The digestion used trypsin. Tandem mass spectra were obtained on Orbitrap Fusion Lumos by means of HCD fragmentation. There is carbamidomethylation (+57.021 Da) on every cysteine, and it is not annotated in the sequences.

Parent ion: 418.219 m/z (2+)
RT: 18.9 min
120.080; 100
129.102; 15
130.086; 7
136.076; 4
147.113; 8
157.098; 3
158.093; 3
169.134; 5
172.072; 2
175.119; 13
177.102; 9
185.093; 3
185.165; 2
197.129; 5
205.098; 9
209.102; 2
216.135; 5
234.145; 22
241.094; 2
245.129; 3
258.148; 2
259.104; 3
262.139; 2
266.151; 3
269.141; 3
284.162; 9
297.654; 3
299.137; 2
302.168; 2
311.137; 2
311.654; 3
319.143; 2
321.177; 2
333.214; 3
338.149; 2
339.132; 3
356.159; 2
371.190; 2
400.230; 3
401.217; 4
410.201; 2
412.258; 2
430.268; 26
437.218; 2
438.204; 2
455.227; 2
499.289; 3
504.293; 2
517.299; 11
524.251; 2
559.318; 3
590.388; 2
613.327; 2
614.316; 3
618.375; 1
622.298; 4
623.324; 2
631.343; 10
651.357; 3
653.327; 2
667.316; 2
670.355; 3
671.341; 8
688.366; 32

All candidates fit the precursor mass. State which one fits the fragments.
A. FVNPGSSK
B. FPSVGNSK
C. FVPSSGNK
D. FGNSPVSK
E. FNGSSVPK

Best fit: D

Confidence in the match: confident
Ion assignments: [(120.080, "imm. F"), (129.102, "y1-H2O"), (130.086, "y1-NH3"), (147.113, "y1"), (157.098, "int SP-CO"), (169.134, "int PV-CO"), (172.072, "int GN"), (177.102, "a2"), (185.093, "int SP"), (197.129, "int PV"), (205.098, "b2"), (216.135, "y2-H2O"), (234.145, "y2"), (241.094, "int GNS-H2O"), (259.104, "int GNS"), (266.151, "int SPV-H2O"), (284.162, "int SPV"), (299.137, "int NSP"), (319.143, "b3"), (333.214, "y3"), (356.159, "int GNSP"), (412.258, "y4-H2O"), (430.268, "y4"), (499.289, "y5-H2O"), (517.299, "y5"), (613.327, "y6-H2O"), (614.316, "y6-NH3"), (631.343, "y6"), (670.355, "y7-H2O"), (671.341, "y7-NH3"), (688.366, "y7")]